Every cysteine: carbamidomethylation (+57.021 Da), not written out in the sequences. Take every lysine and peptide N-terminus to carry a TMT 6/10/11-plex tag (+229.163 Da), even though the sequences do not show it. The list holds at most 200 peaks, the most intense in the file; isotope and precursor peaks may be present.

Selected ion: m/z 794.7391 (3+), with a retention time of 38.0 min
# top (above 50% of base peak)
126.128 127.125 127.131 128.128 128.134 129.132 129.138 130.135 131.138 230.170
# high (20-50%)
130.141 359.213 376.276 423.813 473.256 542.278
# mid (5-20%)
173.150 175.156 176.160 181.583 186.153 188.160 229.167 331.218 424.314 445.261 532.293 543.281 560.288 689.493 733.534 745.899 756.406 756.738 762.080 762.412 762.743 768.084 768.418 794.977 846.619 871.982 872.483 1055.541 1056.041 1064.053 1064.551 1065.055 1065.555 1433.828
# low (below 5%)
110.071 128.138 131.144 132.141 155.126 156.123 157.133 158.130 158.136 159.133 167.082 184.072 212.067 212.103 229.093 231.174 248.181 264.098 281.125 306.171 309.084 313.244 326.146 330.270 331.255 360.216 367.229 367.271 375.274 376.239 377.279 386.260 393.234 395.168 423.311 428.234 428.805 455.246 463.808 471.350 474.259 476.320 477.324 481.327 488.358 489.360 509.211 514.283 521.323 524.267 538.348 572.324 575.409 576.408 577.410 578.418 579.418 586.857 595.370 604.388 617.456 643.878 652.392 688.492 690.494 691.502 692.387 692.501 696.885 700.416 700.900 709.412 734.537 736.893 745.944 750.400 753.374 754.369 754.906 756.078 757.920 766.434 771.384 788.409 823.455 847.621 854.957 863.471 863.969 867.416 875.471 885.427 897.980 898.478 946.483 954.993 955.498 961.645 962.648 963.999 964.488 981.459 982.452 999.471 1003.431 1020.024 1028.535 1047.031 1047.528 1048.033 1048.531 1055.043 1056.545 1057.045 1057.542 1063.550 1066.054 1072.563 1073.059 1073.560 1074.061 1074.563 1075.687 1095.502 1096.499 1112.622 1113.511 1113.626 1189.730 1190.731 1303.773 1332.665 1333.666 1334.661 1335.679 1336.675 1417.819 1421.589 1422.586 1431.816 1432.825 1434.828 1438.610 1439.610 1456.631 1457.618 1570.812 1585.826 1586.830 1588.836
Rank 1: ENS(ph)PNNNNNNDLKK 99%
Modifications: phosphorylation on S3
Chemical formula: C87[13C]12H164N26[15N]3O36P
Monoisotopic mass: 2381.1945 Da
Explained intensity: 73%
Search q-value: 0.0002
Source protein: Uncharacterized protein (PF3D7_1366300, A0A5K1K933)
Location: 426-439
Order taken from the database: none
Marked peaks: tag reporter = 126.128 | tag reporter = 127.125 | tag reporter = 127.131 | tag reporter = 128.128 | tag reporter = 128.134 | tag reporter = 128.138 | tag reporter = 129.132 | tag reporter = 129.138 | tag reporter = 130.135 | tag reporter = 130.141 | tag reporter = 131.138 | tag reporter = 131.144 | tag reporter 13C = 132.141 | internal-PN = 212.103 | internal-NN = 229.093 | intact tag = 230.170 | intact tag 13C = 231.174 | internal-PNN = 326.146 | a1 = 331.218 | b1 = 359.213 | b1 13C = 360.216 | y2^2+ = 367.271 | y1 = 376.276 | y1 13C = 377.279 | y3^2+ = 423.813 | y3^2+ 13C = 424.314 | a2 = 445.261 | b2-H2O = 455.246 | internal-LK = 471.350 | b2 = 473.256 | b2 13C = 474.259 | y4^2+ = 481.327 | y5^2+ = 538.348 | b3-H3PO4 = 542.278 | b3-H3PO4 13C = 543.281 | y6-NH3^2+ = 586.857 | y6^2+ = 595.370 | y7-NH3^2+ = 643.878 | y7^2+ = 652.392 | internal-NDLK = 700.416 | y8-NH3^2+ = 700.900 | y8^2+ = 709.412 | y2 = 733.534 | y2 13C = 734.537 | b5-H3PO4 = 753.374 | y9-NH3^2+ = 757.920 | precursor-H3PO4^3+ = 762.080 | precursor-H3PO4^3+ 13C = 762.412 | precursor-H3PO4^3+ 13C2 = 762.743 | y9^2+ = 766.434 | y10^2+ = 823.455 | y3 = 846.619 | y3 13C = 847.621 | y11-NH3^2+ = 863.471 | y11-NH3^2+ 13C = 863.969 | b6-H3PO4 = 867.416 | y11^2+ = 871.982 | y11^2+ 13C = 872.483 | y12-H2O^2+ = 946.483 | y4 = 961.645 | y4 13C = 962.648 | b7-H3PO4 = 981.459 | y5 = 1075.687 | b8-H3PO4 = 1095.502 | b8-H3PO4 13C = 1096.499 | y6 = 1189.730 | y6 13C = 1190.731 | y7 = 1303.773 | y8 = 1417.819 | b11-H3PO4 = 1438.610 | b11-H3PO4 13C = 1439.610

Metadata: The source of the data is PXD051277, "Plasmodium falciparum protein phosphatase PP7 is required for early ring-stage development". Sample source (organism): Plasmodium falciparum 3D7. Proteins were cut into peptides with trypsin. Instrument: Orbitrap Eclipse (fragmentation by HCD).